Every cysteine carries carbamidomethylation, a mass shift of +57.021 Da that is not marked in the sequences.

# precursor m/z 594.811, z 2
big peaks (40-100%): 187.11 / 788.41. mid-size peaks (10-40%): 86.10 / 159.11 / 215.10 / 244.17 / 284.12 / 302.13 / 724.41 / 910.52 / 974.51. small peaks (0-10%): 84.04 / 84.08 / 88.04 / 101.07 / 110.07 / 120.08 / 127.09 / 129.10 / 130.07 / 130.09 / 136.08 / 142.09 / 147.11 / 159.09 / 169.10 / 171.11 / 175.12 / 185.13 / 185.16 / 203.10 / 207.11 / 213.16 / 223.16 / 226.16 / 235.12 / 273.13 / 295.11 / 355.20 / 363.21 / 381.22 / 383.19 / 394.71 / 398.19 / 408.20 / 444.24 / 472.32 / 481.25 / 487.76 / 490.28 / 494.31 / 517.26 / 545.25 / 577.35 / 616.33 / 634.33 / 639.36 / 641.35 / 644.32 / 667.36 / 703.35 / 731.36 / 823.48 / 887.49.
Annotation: 147.11 (y1 +K), 244.17 (y2 +P), 381.22 (y3 +H), 494.31 (y4 +L), 641.35 (y5 +M(ox)), 788.41 (y6 +F), 394.71 (y6++), 887.49 (y7 +V), 444.24 (y7++), 974.51 (y8 +S), 487.76 (y8++), 215.10 (b2 +DV), 302.13 (b3 +S), 129.10 (y1-H2O), 130.09 (y1-NH3), 226.16 (y2-H2O), 363.21 (y3-H2O), 724.41 (y6-CH4SO), 823.48 (y7-CH4SO), 910.52 (y8-CH4SO), 284.12 (b3-H2O), 383.19 (b4-H2O), 88.04 (a1), 187.11 (a2), 235.12 (int(HP)), 295.11 (int(FM(ox))), 398.19 (int(M(ox)LH)), 408.20 (int(FM(ox)L)), 545.25 (int(FM(ox)LH)), 84.08 (Imm-K-NH3), 86.10 (Imm-L/I), 110.07 (Imm-H), 120.08 (Imm-F)
Possible sequences:
1. DVSVFM(ox)LHPK | 99%
Elemental formula: C54H85N13O15S
Theoretical neutral mass: 1187.6009 Da
Explained intensity: 79%
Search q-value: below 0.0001
From protein: Threonine synthase (SMACR_08873, A0A8S8ZFR0)
Observed mass: 1187.607 Da

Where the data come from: Source organism: Sordaria macrospora. Recorded for this sample: strain: R19027 (wild type); genotype: wild type; genome: PRJNA391581; material: mycelium; time: 7 days; medium: BMM liquid medium; method: trypsin digestion, pH 8. Enzyme: trypsin.